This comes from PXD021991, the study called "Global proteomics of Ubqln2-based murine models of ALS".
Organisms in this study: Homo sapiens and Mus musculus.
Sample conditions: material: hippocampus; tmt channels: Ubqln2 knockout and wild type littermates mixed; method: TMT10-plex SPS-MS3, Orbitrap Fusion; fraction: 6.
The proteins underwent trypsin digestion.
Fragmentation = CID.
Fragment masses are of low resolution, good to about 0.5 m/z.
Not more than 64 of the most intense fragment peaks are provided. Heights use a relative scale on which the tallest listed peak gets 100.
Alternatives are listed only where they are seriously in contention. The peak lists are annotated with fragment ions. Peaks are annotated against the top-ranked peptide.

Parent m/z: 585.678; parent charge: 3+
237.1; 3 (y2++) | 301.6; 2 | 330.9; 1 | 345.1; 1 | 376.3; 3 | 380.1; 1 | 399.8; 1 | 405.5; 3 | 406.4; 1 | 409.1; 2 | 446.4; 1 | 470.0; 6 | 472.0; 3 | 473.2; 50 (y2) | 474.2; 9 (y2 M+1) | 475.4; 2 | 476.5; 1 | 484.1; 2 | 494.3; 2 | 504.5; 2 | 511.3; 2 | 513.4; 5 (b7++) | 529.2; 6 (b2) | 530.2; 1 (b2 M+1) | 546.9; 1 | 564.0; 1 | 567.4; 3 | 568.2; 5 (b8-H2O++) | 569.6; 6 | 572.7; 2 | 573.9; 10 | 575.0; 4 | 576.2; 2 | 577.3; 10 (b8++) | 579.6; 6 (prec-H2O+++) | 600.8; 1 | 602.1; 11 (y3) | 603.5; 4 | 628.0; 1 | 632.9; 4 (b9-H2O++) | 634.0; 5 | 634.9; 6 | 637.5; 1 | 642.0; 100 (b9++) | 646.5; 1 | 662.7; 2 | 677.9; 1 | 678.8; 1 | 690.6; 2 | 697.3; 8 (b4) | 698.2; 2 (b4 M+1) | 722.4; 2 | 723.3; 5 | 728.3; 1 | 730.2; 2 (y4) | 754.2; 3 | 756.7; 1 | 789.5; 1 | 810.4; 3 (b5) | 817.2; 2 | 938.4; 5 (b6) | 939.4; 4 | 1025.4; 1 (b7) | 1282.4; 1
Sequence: (+229.16)-IWPALQSQEPK(+229.16)
P(correct): 99%
PTMs: a TMT 6/10/11-plex tag on the N-terminus and a TMT 6/10/11-plex tag on K11 | Matched intensity: 67% | Organism: Mus musculus